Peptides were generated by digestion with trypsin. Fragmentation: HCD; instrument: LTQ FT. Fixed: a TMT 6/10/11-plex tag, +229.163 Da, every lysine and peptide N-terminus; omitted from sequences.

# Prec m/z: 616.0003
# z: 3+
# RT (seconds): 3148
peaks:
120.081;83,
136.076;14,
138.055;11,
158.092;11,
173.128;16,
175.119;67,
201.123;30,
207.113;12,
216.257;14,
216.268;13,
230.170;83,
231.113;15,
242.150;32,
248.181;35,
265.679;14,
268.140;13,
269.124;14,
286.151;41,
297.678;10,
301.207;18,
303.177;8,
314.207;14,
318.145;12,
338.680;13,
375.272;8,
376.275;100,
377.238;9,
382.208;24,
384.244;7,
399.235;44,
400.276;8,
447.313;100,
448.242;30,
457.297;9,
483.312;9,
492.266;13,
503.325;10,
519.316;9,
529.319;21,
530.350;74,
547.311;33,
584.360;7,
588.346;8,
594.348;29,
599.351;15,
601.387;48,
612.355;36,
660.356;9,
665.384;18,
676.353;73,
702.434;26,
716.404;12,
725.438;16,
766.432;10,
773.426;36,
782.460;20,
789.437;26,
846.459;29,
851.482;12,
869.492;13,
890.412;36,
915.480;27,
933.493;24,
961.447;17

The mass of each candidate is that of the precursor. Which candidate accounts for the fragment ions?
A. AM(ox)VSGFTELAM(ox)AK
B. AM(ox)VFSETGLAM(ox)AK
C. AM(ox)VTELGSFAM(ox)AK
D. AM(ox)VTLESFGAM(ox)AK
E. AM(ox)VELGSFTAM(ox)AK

Answer: E
Match counts for b and y ions: 8 for A, 8 for B, 8 for C, 9 for D and 13 for E.

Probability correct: 99%
Interpreted peaks: 447.313 (y2), 376.275 (y1), 120.081 (imm. F), 230.170 (tag ion), 530.350 (y3-CH4SO), 676.353 (b4), 601.387 (y4-CH4SO), 612.355 (b4-CH4SO), 547.311 (b3), 448.242 (b2), 846.459 (b6), 594.348 (y3), 915.480 (b7-H2O), 702.434 (y5-CH4SO), 789.437 (b5), 933.493 (b7), 782.460 (b6-CH4SO), 301.207 (b1), 665.384 (y4), 725.438 (b5-CH4SO), 265.679 (y3-CH4SO 2+), 869.492 (b7-CH4SO), 766.432 (y5), 297.678 (y3 2+), 519.316 (a3), 483.312 (b3-CH4SO), 384.244 (b2-CH4SO)